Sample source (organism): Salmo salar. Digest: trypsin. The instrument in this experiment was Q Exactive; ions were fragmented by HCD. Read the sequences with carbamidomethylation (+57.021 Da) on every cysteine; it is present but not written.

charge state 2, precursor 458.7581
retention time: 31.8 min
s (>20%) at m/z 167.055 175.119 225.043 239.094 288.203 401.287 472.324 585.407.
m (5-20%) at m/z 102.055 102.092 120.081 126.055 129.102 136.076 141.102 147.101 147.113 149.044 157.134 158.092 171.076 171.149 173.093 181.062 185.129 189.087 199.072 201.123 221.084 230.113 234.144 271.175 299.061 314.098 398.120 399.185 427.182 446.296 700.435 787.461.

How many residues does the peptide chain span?
Residues: 8.

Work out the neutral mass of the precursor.
915.502 Da, obtained as 2 × (m/z − 1.00728).

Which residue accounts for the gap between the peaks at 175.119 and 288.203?
The separation is 113.084, consistent with leucine or isoleucine (L/I) at residue mass 113.084.

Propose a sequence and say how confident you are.
ESDLALLR
Estimated confidence: high, 99%

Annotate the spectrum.
102.06 is a1 | 157.13 is LA-28 internal | 158.09 is y1-17 | 175.12 is y1 | 185.13 is LA internal | 189.09 is a2 | 199.07 is b2-18 | 271.18 is y2-17 | 288.20 is y2 | 314.10 is b3-18 | 401.29 is y3 | 427.18 is b4-18 | 472.32 is y4 | 585.41 is y5 | 700.44 is y6 | 787.46 is y7

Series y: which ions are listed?
y1, y2, y3, y4, y5, y6 and y7.

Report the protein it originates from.
Periostin isoform X1 (LOC106581008, A0A1S3NRT7), residues 545 to 552.